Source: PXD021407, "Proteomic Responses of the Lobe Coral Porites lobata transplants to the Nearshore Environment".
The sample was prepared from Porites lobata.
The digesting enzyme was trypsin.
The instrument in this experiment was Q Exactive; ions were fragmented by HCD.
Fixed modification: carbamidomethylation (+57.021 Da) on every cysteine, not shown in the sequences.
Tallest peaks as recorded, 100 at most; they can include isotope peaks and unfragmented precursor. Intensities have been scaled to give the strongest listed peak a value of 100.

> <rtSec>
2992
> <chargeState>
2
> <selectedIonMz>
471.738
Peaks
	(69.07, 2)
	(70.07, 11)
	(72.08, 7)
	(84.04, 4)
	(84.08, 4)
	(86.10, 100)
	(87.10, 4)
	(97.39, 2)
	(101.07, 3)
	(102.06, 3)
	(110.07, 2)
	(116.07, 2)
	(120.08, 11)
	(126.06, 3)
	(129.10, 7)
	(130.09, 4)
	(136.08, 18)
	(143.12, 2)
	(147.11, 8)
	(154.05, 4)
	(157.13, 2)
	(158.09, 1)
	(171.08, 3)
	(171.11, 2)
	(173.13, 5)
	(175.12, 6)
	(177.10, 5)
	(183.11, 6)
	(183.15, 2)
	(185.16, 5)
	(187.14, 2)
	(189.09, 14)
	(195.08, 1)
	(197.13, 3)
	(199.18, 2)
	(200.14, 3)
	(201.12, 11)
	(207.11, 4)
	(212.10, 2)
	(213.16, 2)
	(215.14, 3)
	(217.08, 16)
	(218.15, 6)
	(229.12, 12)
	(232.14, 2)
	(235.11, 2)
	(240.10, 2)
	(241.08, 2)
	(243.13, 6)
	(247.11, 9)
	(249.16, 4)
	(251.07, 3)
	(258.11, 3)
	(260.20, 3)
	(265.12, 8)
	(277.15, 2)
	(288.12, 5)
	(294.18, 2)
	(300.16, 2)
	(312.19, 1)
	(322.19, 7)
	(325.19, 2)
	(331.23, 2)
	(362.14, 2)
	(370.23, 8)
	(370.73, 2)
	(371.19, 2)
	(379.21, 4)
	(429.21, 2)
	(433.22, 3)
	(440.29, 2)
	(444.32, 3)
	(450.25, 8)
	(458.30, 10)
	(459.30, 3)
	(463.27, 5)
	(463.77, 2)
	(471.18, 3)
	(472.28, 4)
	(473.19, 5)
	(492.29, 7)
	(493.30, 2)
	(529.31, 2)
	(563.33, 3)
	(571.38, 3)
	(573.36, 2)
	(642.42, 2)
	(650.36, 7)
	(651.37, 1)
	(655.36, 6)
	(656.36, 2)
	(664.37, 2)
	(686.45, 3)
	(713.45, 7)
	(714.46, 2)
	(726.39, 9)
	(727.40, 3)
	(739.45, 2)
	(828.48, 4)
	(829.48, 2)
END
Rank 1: SEAYLFGR (confidence 0.99)
Modified residues: none | Monoisotopic mass: 941.4607 Da | Explained intensity: 41% | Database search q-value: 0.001 | Organism: Porites lobata
Interpreted peaks: 84.04 immonium E-H2O | 86.10 immonium L/I | 87.10 immonium L/I 13C | 102.06 immonium E | 120.08 immonium F | 136.08 immonium Y | 158.09 y1-NH3 | 175.12 y1 | 189.09 a2 | 217.08 b2 | 232.14 y2 | 288.12 b3 | 379.21 y3 | 492.29 y4 | 493.30 y4 13C | 655.36 y5 | 656.36 y5 13C | 726.39 y6 | 727.40 y6 13C
Probably co-isolated: IDAALPTIK, 2+, precursor 471.29. Ions: 147.11 y1 | 229.12 b2 | 260.20 y2 | 300.16 b3 | 371.19 b4 | 458.30 y4 | 571.38 y5 | 713.45 y7 | 828.48 y8